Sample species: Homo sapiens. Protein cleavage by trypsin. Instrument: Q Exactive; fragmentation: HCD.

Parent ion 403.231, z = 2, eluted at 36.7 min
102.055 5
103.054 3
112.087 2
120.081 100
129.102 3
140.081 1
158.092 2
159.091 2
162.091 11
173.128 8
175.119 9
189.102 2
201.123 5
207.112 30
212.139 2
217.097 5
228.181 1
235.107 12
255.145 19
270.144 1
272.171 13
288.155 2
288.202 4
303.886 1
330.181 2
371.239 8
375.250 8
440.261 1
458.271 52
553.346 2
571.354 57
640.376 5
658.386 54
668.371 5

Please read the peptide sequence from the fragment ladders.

The precursor ion at m/z 403.231 carries charge 2+, so its neutral mass is 804.447 Da.

Reading from the C-terminal end, the y series starts at water plus a proton (19.018):
y1 175.119: +156.101 = R
y2 272.171: +97.052 = P
y3 371.239: +99.068 = V
y4 458.271: +87.032 = S
y5 571.354: +113.083 = L/I
y6 658.386: +87.032 = S
How far from the last y ion to MH+? 147.07 = F

Spectrum assigned to FSLSVPR (calc. 804.449 Da). The steps do not tell L from I, so the letters chosen there are not shown by the ladders.

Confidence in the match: confident, 99%
Peak assignments:
  112.09 imm. R-NH3
  120.08 imm. F
  158.09 y1-NH3
  173.13 internal SL-CO
  175.12 y1
  201.12 internal SL
  207.11 a2
  217.10 b2-H2O
  235.11 b2
  255.15 y2-NH3
  270.14 internal SLS-H2O
  272.17 y2
  288.16 internal SLS
  330.18 b3-H2O
  371.24 y3
  440.26 y4-H2O
  458.27 y4
  553.35 y5-H2O
  571.35 y5
  640.38 y6-H2O
  658.39 y6